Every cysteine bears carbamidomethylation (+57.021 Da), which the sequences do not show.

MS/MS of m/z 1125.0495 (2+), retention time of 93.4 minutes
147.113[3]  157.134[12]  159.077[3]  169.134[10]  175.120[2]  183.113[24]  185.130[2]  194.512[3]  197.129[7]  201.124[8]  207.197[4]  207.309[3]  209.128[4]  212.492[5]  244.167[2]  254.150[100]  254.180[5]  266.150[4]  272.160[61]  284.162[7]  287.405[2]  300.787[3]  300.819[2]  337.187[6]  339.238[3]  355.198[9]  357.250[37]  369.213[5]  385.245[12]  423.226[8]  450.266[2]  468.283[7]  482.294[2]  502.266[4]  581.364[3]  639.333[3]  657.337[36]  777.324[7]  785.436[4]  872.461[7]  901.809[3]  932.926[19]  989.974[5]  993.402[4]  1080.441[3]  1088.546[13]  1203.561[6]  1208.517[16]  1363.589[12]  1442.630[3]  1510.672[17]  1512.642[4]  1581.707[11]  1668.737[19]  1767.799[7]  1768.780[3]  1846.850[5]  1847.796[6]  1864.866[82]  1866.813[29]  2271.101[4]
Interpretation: LSAIPVSAFCDSESKPHFEK
ID confidence: high, 99%
Elemental formula: C100H153N25O32S
Monoisotopic mass: 2248.0834 Da
Precursor mass error: +0.5 ppm
Matched intensity: 81%
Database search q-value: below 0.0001
Order taken from the database: L1-S2, S12-E13, P16-H17, F18-E19
What each peak is:
b3-H2O	254.150
y16	1864.866
b3	272.160
a4	357.250
y5	657.337
b2-H2O	183.113
y14	1668.737
y16++	932.926
y12	1510.672
y9	1088.546
b4	385.245
y11	1363.589
int AI-CO	157.134
y13	1581.707
int PV-CO	169.134
int PVSA	355.198
y3	423.226
b2	201.124
int PV	197.129
y15	1767.799
y7	872.461
int PVS	284.162
y10	1203.561
y16-NH3	1847.796
int SAIP	369.213
y16-H2O	1846.850
int PVSAF	502.266
y6	785.436
int PVS-H2O	266.150
b6	581.364
y5-H2O	639.333
y1	147.113
int SA	159.077
int AI	185.130
a3	244.167
b5	482.294

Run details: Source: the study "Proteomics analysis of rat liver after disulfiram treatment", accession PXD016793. The sample analysed here came from Rattus norvegicus. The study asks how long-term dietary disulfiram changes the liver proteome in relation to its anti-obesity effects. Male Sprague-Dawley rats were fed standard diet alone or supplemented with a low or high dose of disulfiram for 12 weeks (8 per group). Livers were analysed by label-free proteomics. Digested with trypsin. The spectra come from Q Exactive, and fragmentation was by HCD.